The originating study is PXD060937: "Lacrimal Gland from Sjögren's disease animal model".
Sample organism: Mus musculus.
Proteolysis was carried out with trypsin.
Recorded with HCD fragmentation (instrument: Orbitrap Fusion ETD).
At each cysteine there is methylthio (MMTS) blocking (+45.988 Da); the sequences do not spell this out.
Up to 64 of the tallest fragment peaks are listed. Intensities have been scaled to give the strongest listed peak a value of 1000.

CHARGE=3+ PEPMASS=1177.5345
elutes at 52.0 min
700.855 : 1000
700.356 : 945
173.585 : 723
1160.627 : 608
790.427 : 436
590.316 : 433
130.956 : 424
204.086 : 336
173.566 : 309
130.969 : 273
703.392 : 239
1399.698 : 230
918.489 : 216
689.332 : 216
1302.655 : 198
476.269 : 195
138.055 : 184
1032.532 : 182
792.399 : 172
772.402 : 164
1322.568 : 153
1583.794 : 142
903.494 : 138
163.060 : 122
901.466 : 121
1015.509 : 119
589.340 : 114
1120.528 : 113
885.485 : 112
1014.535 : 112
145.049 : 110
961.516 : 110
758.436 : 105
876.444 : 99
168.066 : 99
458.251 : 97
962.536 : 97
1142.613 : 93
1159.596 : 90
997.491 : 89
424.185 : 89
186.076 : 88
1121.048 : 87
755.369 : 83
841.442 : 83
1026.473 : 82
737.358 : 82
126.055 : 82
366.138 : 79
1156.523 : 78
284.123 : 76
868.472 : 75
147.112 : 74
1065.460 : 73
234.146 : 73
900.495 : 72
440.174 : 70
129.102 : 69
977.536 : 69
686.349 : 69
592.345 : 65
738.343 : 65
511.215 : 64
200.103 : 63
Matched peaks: y1 +K (147.112) | y11 (1302.655) | y12 +P (1399.698) | y12²⁺ (700.356) | y14 +PS (1583.794) | y14²⁺ (792.399) | y16²⁺ +PA (876.444) | b12 (1322.568) | y1-H2O (129.102) | b5-H2O (511.215) | y12²⁺ M+1 (700.855)
Best match: EEAQAGEQDLNHEAAADPAPSPPNDFQNNVQVK, 60%